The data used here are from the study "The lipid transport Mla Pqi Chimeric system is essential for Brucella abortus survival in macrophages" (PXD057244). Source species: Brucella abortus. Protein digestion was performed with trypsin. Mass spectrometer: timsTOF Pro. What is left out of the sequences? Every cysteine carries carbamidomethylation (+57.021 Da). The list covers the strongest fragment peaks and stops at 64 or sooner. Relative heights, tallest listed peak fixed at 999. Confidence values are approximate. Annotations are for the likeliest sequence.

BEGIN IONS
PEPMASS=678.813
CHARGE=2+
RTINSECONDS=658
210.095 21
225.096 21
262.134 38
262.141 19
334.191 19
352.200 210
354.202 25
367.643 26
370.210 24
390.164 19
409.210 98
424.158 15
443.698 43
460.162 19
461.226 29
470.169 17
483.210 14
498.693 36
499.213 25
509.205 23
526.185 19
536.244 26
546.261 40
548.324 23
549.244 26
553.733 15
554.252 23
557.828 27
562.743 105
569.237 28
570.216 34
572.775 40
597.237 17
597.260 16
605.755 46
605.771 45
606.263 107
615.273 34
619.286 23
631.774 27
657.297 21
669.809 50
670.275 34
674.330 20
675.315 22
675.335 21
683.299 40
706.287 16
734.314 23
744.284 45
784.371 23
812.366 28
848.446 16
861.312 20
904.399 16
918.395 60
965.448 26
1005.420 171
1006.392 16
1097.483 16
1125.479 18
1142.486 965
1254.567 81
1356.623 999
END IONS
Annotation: 262.141 = y2; 409.210 = y3; 546.261 = y4; 674.330 = y6; 918.395 = y8; 1005.420 = y9; 1142.486 = y10; 352.200 = b3; 554.252 = b5; 683.299 = b6; 605.755 = b11²⁺; 657.297 = y6-NH3; 1125.479 = y10-NH3; 562.743 = y10-H2O²⁺; 619.286 = y11-H2O²⁺; 334.191 = b3-H2O; 536.244 = b5-H2O; 669.809 = prec-H2O²⁺; 1356.623 = prec; 225.096 = int. HS
Peptide: TLHSDEGAHFDK - 0.99
Modifications: none; Theoretical neutral mass: 1355.6106 Da; Backbone bonds with an ion: 9 of 11; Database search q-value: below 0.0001; Source protein: 3-isopropylmalate dehydratase large subunit (leuC, Q57AZ0); Position in protein: 267-278; Observed mass: 1355.611 Da